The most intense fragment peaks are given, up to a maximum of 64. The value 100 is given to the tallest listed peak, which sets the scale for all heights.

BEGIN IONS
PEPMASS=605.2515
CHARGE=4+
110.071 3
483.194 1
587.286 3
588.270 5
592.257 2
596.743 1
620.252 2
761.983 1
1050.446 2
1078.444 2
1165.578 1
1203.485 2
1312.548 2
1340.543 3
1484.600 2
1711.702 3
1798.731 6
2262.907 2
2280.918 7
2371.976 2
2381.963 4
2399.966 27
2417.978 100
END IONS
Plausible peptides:
1. HGSGSGHSSSHGQHGSGSSYS(+27.99)YSR	10%
2. HGSGSGHSSSHGQHGSGSSYSYS(+27.99)R	10%
3. HGSGSGHSSSHGQHGSGSS(+27.99)YSYSR	10%
4. HGSGSGHSSSHGQHGSGS(+27.99)SYSYSR	10%
Fragment matches, assuming the first:
parent	2417.978
y23	2280.918
y17	1798.731
y16	1711.702
b14	1340.543
imm H	110.071
b7	620.252
y23-H2O	2262.907
y10	1078.444
b16	1484.600
a14	1312.548
b13	1203.485
a7	592.257
b6	483.194

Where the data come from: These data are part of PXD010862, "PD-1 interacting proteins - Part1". The sample was taken from Mus musculus. Sample details: material: CD4+ effector T cells; extract: Strep-Tactin affinity purification of PD-1 complexes. For digestion, trypsin was used. Tandem mass spectra were obtained on Orbitrap Fusion Lumos. Fragment peaks have been charge-reduced to 1+ wherever their charge could be determined.